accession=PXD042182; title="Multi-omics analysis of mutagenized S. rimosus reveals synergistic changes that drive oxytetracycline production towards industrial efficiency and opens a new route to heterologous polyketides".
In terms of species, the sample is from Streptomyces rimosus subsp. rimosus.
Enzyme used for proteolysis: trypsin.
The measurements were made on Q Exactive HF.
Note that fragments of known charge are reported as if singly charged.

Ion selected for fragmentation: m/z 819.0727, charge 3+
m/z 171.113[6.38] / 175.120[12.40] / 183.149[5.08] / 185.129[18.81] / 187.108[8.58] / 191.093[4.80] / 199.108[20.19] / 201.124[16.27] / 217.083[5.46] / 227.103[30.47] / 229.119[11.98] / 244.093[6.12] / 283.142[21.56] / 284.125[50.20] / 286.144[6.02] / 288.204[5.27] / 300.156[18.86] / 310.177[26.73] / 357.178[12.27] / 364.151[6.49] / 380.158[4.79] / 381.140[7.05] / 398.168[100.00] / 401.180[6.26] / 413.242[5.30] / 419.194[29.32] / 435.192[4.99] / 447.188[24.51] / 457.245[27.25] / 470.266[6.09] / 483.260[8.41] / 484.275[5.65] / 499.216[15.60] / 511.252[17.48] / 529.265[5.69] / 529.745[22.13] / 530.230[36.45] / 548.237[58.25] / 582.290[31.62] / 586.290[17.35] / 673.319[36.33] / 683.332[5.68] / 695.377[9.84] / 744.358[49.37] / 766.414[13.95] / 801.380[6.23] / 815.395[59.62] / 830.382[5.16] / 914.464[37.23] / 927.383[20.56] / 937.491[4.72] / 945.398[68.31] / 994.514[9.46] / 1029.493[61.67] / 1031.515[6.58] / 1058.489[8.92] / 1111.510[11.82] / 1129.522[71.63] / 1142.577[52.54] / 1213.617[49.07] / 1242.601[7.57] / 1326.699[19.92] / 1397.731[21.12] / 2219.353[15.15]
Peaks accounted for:
310.177  y2
457.245  y3
586.290  y4
673.319  y5
744.358  y6
815.395  y7
914.464  y8
1029.493  y9
1142.577  y10
1213.617  y11
1326.699  y12
1397.731  y13
227.103  b2
284.125  b3
447.188  b4
548.237  b5
945.398  b9
1058.489  b10
1129.522  b11
1242.601  b12
530.230  b5-H2O
927.383  b9-H2O
1111.510  b11-H2O
199.108  a2
419.194  a4
171.113  VA internal
185.129  IA internal
201.124  DI-CO internal
217.083  SE internal
229.119  DI internal
244.093  QD internal
283.142  PGQ internal
300.156  DIA internal
357.178  QDI internal
364.151  SEF internal
398.168  PGQD internal
413.242  DIAL internal
435.192  ASEF internal
511.252  PGQDI internal
582.290  PGQDIA internal
Shortlist:
* [Delta:H(2)C(2)]-EAGYTPGQDIALALDVAASEFYK, good
Modifications: an acetaldehyde adduct on the N-terminus
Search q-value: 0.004
Protein's organism: Streptomyces rimosus